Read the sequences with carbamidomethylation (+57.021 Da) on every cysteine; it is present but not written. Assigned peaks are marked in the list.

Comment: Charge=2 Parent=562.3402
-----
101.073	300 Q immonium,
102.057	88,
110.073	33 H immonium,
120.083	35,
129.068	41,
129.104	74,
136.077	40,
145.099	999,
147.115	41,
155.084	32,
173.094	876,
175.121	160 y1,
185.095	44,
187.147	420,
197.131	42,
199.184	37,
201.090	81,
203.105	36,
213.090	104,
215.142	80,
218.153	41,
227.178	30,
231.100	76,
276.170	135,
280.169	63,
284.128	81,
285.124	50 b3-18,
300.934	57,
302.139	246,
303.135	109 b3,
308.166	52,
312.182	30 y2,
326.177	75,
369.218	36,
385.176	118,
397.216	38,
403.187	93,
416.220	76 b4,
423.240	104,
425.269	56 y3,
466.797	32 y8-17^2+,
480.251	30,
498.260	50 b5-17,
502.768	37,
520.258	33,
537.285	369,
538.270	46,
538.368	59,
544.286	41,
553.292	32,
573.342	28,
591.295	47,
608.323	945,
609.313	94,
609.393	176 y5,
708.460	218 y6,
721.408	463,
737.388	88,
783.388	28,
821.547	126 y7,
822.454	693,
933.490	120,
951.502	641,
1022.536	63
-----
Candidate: SSQLVAIIHR, 0.90
Molecular formula: C49H86N16O14 | Mass error: +13.3 ppm | Matched intensity: 15% | Bonds covered: 6 of 9 | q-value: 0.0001 | Protein: YkuJ family protein (RAK27_07410, A0AAW9JXX5) | Position in protein: 3-12 | Species: Carnobacterium maltaromaticum | Order not shown by the fragments: S1-Q3, A6-I7
Likely co-fragmented peptide: TAETLANFTR, 2+, precursor 562.30. Ions: b2 (173.09), y2 (276.17), b3 (302.14), b4 (403.19), y3 (423.24), y4 (537.29), y5 (608.32), y6 (721.41), y7 (822.45), y8 (951.50), y9 (1022.54)

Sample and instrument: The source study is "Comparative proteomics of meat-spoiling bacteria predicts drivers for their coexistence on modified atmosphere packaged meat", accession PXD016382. Sample details: material: bacterial cells; medium: meat simulation medium; time: exponential growth phase. Enzyme used for proteolysis: trypsin. Fragmentation: HCD; instrument: Q Exactive HF-X.